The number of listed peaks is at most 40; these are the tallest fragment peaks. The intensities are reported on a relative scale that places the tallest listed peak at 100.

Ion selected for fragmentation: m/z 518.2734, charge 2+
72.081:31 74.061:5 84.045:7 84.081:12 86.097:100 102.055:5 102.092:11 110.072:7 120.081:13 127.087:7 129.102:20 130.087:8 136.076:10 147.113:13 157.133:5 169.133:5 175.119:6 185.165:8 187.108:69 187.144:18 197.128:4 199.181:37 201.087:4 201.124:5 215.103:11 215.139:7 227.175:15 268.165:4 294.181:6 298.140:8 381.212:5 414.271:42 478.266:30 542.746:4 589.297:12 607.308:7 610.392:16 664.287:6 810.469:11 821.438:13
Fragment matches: y1 (147.113), y2 (294.181), y3 (381.212), y4 (478.266), y5 (607.308), y7 (821.438), b2 (215.103), y1-H2O (129.102), y1-NH3 (130.087), y5-H2O (589.297), b3-H2O (298.140), a2 (187.108), internal TI-CO (187.144), internal TI-H2O (197.128), internal VT (201.124), internal TI (215.139), imm(V) (72.081), imm(T) (74.061), imm(E-H2O) (84.045), imm(K-NH3) (84.081), imm(L/I) (86.097), imm(E) (102.055), imm(F) (120.081)
Proposed peptides: {"DVTIEPSFK": "99%"}
Modifications: none | Elemental formula: C47H74N10O16 | Error: +3.7 ppm | Intensity explained: 67% | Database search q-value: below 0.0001 | From protein: Titin isoform X1 (ttn.2, A0AC58GHF7) | Protein positions: 23005-23013 | Precursor neutral mass: 1034.532 Da | Stretches of unproven order: D1-V2, T3-I4

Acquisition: Source organism: Danio rerio. The sample: material: whole brain homogenate. Digest: trypsin. Source instrument: Q Exactive.